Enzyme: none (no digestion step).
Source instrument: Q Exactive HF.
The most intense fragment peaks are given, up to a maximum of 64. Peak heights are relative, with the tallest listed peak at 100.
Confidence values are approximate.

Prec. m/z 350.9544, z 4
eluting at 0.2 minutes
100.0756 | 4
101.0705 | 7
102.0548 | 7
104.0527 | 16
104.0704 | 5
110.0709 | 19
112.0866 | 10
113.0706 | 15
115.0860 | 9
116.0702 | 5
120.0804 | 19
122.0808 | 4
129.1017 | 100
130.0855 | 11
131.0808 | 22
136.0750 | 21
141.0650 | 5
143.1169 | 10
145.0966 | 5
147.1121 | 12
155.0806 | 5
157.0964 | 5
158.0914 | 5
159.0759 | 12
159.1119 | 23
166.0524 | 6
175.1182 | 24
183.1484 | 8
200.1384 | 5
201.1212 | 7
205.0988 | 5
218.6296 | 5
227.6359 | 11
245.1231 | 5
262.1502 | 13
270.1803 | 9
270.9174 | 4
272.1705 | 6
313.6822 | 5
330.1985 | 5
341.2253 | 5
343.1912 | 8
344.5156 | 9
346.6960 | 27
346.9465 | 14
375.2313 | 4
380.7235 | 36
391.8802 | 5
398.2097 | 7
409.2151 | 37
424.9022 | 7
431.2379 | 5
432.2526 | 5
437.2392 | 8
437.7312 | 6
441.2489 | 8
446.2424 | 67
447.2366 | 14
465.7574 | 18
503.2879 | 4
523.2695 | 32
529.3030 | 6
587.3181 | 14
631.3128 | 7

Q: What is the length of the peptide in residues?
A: 12 residues.

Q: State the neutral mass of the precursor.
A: 1399.788 Da, from (m/z − 1.00728) × 4.

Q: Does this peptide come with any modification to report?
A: None to report.

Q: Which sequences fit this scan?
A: KVKDLDNRGLSR
Reliability: confident, 99%

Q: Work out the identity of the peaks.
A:
mz,ion
175.12,y1
262.15,y2
375.23,y3
432.25,y4
409.22,y7++
465.76,y8++
523.27,y9++
587.32,y10++
391.88,y10+++
424.90,y11+++
158.09,y1-NH3
245.12,y2-NH3
343.19,y6-NH3++
227.64,b4-NH3++
346.70,precursor-NH3++++
112.09,imm(R-NH3)
346.95,precursor-NH3++++ isotope

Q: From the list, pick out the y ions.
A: y1, y2, y3, y4, y7, y8, y9, y10 and y11.

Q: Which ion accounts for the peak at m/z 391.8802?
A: Peak at m/z 391.8802, assigned y10+++: the last 10 residues (KDLDNRGLSR), charge 3+.

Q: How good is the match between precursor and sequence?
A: The theoretical m/z is 350.9547, which gives an error of -0.8 ppm.

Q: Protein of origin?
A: Dolichyl-diphosphooligosaccharide--protein glycosyltransferase subunit STT3A (STT3A, P46977), residues 693 to 704.